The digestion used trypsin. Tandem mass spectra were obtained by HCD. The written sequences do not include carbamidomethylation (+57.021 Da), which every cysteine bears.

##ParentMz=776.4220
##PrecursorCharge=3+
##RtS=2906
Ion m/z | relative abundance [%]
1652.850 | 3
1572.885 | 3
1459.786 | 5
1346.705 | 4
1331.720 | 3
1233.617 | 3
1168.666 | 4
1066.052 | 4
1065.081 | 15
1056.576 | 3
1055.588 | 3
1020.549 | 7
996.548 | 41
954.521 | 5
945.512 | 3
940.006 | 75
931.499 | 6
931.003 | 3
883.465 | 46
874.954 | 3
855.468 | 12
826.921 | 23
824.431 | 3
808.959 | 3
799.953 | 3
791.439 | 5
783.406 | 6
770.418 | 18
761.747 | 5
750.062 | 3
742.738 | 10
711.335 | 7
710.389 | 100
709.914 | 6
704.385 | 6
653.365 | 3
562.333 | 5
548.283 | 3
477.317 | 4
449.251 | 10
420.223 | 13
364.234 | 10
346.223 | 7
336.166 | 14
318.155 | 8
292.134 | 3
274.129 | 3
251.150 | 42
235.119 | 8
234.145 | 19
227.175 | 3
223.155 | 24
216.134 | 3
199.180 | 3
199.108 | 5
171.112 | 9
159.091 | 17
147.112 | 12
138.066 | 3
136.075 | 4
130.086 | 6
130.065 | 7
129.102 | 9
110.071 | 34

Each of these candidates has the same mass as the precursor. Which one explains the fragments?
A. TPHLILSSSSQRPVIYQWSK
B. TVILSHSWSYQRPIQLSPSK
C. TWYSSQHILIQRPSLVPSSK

Answer: A

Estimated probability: 99%
Ion assignments:
imm(H) 110.071
y1-H2O 129.102
y1-NH3 130.086
imm(Y) 136.075
y1 147.112
imm(W) 159.091
a2 171.112
b2 199.108
internal LI-CO 199.180
y2-H2O 216.134
internal HL-CO 223.155
internal LI 227.175
y2 234.145
internal PH 235.119
internal HL 251.150
b3-H2O 318.155
b3 336.166
internal HLI 364.234
y3 420.223
b4 449.251
internal HLIL 477.317
y4 548.283
b5 562.333
y18+++ 710.389
y19+++ 742.738
p-H2O+++ 770.418
y13++ 783.406
b15-H2O++ 799.953
b15++ 808.959
y6 824.431
y14++ 826.921
y15-NH3++ 874.954
y15++ 883.465
y16-H2O++ 931.003
y16-NH3++ 931.499
y16++ 940.006
b17-H2O++ 945.512
b17++ 954.521
y17++ 996.548
y8 1020.549
y18++ 1065.081
y14 1652.850